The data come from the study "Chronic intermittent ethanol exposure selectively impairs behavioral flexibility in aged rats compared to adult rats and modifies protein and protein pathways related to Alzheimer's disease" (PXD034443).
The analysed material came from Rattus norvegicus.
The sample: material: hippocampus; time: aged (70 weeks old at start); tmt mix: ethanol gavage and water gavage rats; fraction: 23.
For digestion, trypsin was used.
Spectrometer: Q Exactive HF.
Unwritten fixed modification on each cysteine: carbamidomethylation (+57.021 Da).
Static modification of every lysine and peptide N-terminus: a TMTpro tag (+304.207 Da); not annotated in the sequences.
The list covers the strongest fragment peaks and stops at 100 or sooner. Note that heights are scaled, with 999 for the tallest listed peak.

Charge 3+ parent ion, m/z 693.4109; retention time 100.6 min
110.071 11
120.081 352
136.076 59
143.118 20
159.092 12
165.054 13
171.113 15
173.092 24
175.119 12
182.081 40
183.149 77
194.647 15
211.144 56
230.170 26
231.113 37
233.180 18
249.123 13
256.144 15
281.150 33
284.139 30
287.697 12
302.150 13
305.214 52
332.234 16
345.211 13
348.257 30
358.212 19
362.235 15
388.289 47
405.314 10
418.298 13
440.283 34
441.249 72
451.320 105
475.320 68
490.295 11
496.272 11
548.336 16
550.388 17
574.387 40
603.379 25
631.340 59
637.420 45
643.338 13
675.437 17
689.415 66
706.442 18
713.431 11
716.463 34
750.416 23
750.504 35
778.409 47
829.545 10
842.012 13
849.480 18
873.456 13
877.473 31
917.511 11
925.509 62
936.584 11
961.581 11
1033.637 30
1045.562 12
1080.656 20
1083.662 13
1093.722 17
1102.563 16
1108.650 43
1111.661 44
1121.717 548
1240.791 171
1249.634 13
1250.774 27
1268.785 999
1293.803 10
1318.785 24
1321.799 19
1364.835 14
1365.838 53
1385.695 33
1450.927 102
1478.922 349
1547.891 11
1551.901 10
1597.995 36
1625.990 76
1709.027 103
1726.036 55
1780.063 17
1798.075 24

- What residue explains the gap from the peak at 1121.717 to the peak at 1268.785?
  The gap is 147.068, which matches phenylalanine (F), residue mass 147.068.

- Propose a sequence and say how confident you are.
  GLVDKFPLFTAVY
Estimated probability: 99%

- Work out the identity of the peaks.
  Imm-F at 120.08, Imm-Y at 136.08, internal-AV-28 at 143.12, internal-AV at 171.11, internal-TA at 173.09, y1 at 182.08, internal-PL-28 at 183.15, internal-PL at 211.14, internal-FT-18 at 231.11, internal-FT at 249.12, y2 at 281.15, tag ion at 305.21, internal-FPL at 358.21, b1 at 362.24, b2 at 475.32, internal-DK at 548.34, b3 at 574.39, b4 at 689.42, a5 at 1093.72, b5 at 1121.72, a6 at 1240.79, b6-18 at 1250.77, b6 at 1268.79, b7 at 1365.84, a8 at 1450.93, b8 at 1478.92, a9 at 1598.00, b9 at 1625.99, b10-18 at 1709.03, b11-18 at 1780.06, b11 at 1798.08